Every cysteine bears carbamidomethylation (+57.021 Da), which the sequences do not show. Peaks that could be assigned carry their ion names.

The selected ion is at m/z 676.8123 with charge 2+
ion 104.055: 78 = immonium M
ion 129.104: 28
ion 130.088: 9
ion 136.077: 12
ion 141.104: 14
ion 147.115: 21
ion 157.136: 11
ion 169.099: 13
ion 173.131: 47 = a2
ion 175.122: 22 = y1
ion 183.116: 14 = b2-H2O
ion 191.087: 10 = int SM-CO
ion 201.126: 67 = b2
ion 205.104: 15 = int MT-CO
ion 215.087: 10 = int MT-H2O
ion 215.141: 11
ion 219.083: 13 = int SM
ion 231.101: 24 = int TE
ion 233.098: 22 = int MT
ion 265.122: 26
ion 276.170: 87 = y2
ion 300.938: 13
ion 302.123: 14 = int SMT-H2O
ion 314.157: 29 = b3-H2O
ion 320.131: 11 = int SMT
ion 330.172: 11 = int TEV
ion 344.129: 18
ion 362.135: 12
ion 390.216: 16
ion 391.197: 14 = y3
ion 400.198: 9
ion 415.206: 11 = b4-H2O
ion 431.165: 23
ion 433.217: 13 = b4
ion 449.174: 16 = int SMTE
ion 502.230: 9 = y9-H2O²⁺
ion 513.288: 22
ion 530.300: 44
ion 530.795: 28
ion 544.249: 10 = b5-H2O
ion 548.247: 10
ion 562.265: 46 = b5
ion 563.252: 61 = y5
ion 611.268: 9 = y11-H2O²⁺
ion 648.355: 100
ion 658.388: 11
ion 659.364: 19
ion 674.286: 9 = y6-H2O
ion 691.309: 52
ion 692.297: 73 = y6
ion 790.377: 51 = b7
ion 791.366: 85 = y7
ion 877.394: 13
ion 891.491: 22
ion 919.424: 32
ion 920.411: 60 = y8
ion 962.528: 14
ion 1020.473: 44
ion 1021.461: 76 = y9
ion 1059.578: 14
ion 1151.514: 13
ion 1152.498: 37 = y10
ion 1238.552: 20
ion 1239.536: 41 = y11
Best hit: ISMTEVEGDN(+0.98)TR (confidence 0.98)
Mods: deamidation on N10; Protein: Pyruvate kinase (pyk, A0AAW9JYQ7); Location: 92-103; Observed mass: 1351.610 Da; Order not shown by the fragments: G8-D9

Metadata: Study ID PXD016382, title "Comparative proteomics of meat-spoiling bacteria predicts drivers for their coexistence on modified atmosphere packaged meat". Sample details: material: bacterial cells; medium: meat simulation medium; time: exponential growth phase. Proteolytic enzyme: trypsin. Fragmentation was carried out by HCD, with Q Exactive HF-X as the instrument.